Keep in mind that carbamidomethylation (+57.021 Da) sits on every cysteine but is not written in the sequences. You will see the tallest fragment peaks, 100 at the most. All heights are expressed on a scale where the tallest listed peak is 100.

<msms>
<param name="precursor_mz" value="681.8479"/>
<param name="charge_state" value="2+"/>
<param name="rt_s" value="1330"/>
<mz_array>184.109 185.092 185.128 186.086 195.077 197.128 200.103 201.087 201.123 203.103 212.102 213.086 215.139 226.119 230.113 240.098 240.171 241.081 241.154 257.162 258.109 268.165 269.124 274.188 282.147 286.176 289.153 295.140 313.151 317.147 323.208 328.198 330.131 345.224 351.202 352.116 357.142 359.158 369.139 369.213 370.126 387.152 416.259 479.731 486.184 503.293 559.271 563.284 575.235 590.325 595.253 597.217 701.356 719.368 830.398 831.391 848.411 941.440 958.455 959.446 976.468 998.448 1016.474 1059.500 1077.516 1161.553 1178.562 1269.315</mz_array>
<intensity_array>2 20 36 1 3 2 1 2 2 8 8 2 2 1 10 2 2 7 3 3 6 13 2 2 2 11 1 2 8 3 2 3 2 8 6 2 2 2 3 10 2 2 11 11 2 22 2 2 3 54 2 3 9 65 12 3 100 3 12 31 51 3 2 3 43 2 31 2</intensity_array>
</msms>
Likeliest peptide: ALTTQEESSAAVR (99%)
PTMs: none
Molecular formula: C55H95N17O23
Monoisotopic mass: 1361.6787 Da
Share of listed intensity explained: 88%
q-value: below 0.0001
Taxon: Leishmania mexicana
Assigned peaks: int. TT-H2O at 185.092, b(2) at 185.128, int. LT-H2O at 197.128, int. TT at 203.103, int. TQ-H2O at 212.102, int. LT at 215.139, int. TQ at 230.113, int. QE-H2O at 240.098, y(2)-NH3 at 257.162, int. QE at 258.109, b(3)-H2O at 268.165, y(2) at 274.188, b(3) at 286.176, int. SSAA at 317.147, y(3)-NH3 at 328.198, y(3) at 345.224, int. TQE at 359.158, int. QEE-H2O at 369.139, b(4)-H2O at 369.213, int. QEE at 387.152, y(4) at 416.259, y(9)-H2O^2 at 479.731, y(5) at 503.293, y(6) at 590.325, y(7)-H2O at 701.356, y(7) at 719.368, y(8)-H2O at 830.398, y(8)-NH3 at 831.391, y(8) at 848.411, y(9)-H2O at 958.455, y(9)-NH3 at 959.446, y(9) at 976.468, y(10)-H2O at 1059.500, y(10) at 1077.516, y(11) at 1178.562

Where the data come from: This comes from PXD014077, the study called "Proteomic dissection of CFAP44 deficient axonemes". The material is from Leishmania mexicana MHOM/GT/2001/U1103. Conditions of this sample: strain: MHOM/GT/2001/U1103 Cas9 T7; material: flagellar skeletons (axonemes) of promastigotes; genotype: parental (Cas9 T7); extract: detergent- and salt-insoluble flagellar skeleton fraction. Cleavage enzyme: trypsin. The instrument was Q Exactive, and the fragmentation method was HCD.